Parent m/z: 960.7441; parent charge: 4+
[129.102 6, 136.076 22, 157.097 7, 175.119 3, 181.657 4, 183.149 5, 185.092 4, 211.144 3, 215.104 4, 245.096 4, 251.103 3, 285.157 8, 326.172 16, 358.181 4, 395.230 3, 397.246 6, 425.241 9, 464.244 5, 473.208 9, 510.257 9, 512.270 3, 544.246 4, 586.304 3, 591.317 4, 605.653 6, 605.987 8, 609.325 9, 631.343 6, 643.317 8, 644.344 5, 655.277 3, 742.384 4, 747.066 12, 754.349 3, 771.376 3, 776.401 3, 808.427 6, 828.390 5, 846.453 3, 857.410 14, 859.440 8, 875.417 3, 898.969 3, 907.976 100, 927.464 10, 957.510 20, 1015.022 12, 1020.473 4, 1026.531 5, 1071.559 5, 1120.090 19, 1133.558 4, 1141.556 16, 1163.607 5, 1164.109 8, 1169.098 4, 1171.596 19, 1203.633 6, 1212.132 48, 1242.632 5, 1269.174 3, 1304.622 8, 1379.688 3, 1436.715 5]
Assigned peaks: y1 +R (175.12); y5 (631.34); y7 +ED (875.42); y10 +PAK (1171.60); y10++ (586.30); y11 +A (1242.63); y12 +H (1379.69); y13 +G (1436.72); y16++ +PAI (859.44); y17++ +P (907.98); y17+++ (605.65); y18++ +V (957.51); y19++ +D (1015.02); y20++ +L (1071.56); y21++ +P (1120.09); y21+++ (747.07); y22++ +S (1163.61); y23++ +P (1212.13); y23+++ (808.43); b2 +GV (157.10); b3 +Q (285.16); b8 (828.39); b9 +V (927.46); b10 +V (1026.53); b11 +D (1141.56); b12 +Y (1304.62); y7-H2O (857.41); y17-H2O++ (898.97); y23-NH3++ (1203.63); a2 (129.10); internal LP-CO (183.15); internal PS (185.09); internal LP (211.14); internal VD (215.10); internal PM(ox) (245.10); internal PLD (326.17); internal PM(ox)L (358.18); internal LPSP (395.23); internal PLDV (425.24); internal PM(ox)LD (473.21); internal PSPLD (510.26); internal PM(ox)LDA (544.25); internal PSPLDV (609.33); internal PM(ox)LDAV (643.32); immonium Y (136.08); y17+++ isotope (605.99); y22++ isotope (1164.11)
Match: GVQPM(ox)LDAVVDYLPSPLDVPPAIGHAPAKEDEEVVR
ID confidence: confident
Could also be: nothing close
Mods: oxidation on M5; Formula: C171H271N43O55S; Calculated mass: 3838.9451 Da; Bond coverage: 22 of 35; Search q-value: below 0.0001; Source protein: Elongation factor G (fusA, P9WNM7); Residues: 271-306; Measured neutral mass: 3838.947 Da; Residues the ladder does not order: G1-V2, P4-A8, P21-I23, P27-K29, E30-D31, E32-V35

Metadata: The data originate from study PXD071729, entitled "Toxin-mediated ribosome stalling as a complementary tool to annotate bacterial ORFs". Taxonomy: Mycobacterium tuberculosis H37Rv. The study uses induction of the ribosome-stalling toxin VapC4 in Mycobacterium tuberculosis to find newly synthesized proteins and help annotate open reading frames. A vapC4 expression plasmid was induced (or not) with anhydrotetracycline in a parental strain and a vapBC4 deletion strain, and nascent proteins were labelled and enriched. The protease used was trypsin. Instrument for these spectra: Orbitrap Eclipse.